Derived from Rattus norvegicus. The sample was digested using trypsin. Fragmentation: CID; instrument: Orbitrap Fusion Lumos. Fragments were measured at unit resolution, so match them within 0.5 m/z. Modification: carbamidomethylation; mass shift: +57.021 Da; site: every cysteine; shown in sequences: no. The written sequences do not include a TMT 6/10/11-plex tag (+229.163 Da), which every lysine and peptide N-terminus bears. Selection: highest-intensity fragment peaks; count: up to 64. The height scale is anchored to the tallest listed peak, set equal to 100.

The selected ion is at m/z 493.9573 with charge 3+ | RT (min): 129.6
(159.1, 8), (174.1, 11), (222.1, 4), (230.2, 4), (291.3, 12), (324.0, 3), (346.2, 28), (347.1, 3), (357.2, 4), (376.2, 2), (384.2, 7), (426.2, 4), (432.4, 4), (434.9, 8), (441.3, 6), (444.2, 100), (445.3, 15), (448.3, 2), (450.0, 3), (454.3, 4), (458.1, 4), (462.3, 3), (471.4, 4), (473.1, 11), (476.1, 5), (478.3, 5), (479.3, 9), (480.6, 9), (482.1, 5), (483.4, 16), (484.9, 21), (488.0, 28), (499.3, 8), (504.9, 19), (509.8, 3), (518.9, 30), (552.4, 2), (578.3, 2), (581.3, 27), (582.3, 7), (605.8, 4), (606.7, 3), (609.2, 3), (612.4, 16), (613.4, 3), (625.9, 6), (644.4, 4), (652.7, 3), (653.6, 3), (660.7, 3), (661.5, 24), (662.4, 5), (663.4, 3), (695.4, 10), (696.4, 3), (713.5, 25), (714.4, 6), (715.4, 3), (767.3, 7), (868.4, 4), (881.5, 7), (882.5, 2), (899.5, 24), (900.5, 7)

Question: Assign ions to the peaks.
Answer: immonium W (159.1), y3^2 (174.1), y5^2 (291.3), b5^2 (357.2), y6^2 (384.2), y7^2 (434.9), y4 (444.2), y4 13C (445.3), a3 (471.4), parent-H2O^3 (488.0), b3 (499.3), b7^2 (518.9), y5 (581.3), y5 13C (582.3), b4 (612.4), b4 13C (613.4), b5-H2O (695.4), b5-H2O 13C (696.4), b5 (713.5), b5 13C (714.4), y6 (767.3), y7 (868.4), b6-H2O (881.5), b6-H2O 13C (882.5), b6 (899.5), b6 13C (900.5)

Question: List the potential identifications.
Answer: VGIITWHPTAR
Reliability: 0.99

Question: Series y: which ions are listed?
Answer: y3, y4, y5, y6 and y7.